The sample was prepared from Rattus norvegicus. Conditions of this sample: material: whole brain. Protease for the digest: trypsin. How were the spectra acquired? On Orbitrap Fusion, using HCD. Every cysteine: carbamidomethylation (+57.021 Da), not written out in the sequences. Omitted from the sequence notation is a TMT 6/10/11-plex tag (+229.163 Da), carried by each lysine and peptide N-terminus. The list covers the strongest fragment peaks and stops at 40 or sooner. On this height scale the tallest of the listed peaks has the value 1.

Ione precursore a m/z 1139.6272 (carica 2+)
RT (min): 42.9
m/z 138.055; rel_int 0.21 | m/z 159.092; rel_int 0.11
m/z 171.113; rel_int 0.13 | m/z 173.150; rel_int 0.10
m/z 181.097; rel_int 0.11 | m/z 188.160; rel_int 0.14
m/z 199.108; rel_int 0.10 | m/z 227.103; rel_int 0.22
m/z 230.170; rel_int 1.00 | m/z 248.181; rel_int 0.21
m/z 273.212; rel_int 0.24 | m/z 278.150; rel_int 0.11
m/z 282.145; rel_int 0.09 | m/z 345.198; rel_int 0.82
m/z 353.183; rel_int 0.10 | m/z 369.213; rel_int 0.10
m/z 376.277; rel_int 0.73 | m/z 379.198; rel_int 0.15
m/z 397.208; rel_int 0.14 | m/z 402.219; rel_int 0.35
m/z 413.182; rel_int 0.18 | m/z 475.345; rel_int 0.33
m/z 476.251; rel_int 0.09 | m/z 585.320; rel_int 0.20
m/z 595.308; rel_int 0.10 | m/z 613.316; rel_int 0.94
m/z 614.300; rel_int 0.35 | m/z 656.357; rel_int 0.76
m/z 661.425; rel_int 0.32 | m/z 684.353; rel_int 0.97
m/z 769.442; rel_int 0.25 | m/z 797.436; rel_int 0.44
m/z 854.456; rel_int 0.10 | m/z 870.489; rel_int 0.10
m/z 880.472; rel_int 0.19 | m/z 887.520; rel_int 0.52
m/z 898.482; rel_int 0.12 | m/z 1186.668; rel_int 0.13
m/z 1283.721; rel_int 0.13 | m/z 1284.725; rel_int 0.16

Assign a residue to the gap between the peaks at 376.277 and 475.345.
That is a gap of 99.068, so it matches valine (V) (residue mass 99.068).

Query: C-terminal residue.
Lysine, i.e. K.

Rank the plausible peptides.
DGPNALTPPPTTPEWVK
Conf.: 99%

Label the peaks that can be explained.
m/z 159.092: immonium W
m/z 171.113: internal TP-CO
m/z 181.097: internal TP-H2O
m/z 199.108: internal TP
m/z 227.103: internal PE
m/z 230.170: whole tag
m/z 345.198: b1
m/z 376.277: y1
m/z 397.208: internal PPTT
m/z 402.219: b2
m/z 413.182: internal PEW
m/z 475.345: y2
m/z 585.320: y8-NH3++
m/z 595.308: b4-H2O
m/z 613.316: b4
m/z 656.357: a5
m/z 661.425: y3
m/z 684.353: b5
m/z 769.442: a6
m/z 797.436: b6
m/z 870.489: y5-NH3
m/z 880.472: b7-H2O
m/z 887.520: y5
m/z 898.482: b7
m/z 1186.668: y8
m/z 1283.721: y9
m/z 1284.725: y9 isotope

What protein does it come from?
Sodium/potassium-transporting ATPase subunit alpha-1 (Atp1a1, P06685), residues 75 to 91; number of other genes with the same peptide: 2.

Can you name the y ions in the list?
y1, y2, y3, y5, y8 and y9.

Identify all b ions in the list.
b1, b2, b4, b5, b6 and b7.

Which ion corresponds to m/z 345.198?
m/z: 345.198 | Ion: b1 | Description: the first residue (D), charge 1+